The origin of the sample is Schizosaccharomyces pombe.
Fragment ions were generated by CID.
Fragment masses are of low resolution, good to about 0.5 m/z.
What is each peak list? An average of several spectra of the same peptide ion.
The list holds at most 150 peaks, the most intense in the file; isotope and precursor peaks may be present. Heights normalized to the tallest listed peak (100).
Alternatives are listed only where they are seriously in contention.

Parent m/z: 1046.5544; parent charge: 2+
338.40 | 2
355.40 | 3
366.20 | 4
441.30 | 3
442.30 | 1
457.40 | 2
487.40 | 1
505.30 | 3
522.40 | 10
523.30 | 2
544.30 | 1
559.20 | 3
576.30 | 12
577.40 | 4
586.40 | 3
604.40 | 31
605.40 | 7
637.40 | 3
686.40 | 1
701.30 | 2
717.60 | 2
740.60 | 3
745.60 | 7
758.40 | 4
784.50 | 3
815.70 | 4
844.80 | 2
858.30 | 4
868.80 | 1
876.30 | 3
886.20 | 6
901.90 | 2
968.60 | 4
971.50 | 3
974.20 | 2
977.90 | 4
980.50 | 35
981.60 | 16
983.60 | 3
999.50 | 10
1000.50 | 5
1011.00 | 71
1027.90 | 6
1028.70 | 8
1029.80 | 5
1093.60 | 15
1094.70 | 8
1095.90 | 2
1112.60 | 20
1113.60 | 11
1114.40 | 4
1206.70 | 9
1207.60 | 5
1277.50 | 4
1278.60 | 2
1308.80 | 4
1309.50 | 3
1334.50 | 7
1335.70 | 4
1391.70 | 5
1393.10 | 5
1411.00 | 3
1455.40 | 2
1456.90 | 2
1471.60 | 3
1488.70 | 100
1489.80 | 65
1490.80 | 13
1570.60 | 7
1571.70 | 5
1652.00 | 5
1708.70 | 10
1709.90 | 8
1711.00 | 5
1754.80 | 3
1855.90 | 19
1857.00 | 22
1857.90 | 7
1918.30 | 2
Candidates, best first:
  HVFGYPGGAILPVFDAIYR: very high
Elemental formula: C102H146N24O24; Monoisotopic mass: 2091.0942 Da; Organism: Schizosaccharomyces pombe
Marked peaks: b(3)-H2O (366.20) | b(4) (441.30) | b(4)+i (442.30) | y(4)-NH3 (505.30) | y(4) (522.40) | y(4)+i (523.30) | a(5) (576.30) | b(5)-H2O (586.40) | b(5) (604.40) | b(5)+i (605.40) | y(5) (637.40) | b(6) (701.30) | b(7) (758.40) | y(6) (784.50) | a(10) (971.50) | y(8) (980.50) | y(8)+i (981.60) | b(10) (999.50) | b(10)+i (1000.50) | y(9) (1093.60) | b(11) (1112.60) | b(11)+i (1113.60) | y(10) (1206.70) | y(10)+i (1207.60) | b(13) (1308.80) | y(13) (1391.70) | y(14) (1488.70) | y(14)+i (1489.80) | b(15) (1570.60) | b(15)+i (1571.70) | y(15) (1652.00) | y(16) (1708.70) | b(17) (1754.80) | y(17) (1855.90) | y(17)+i (1857.00)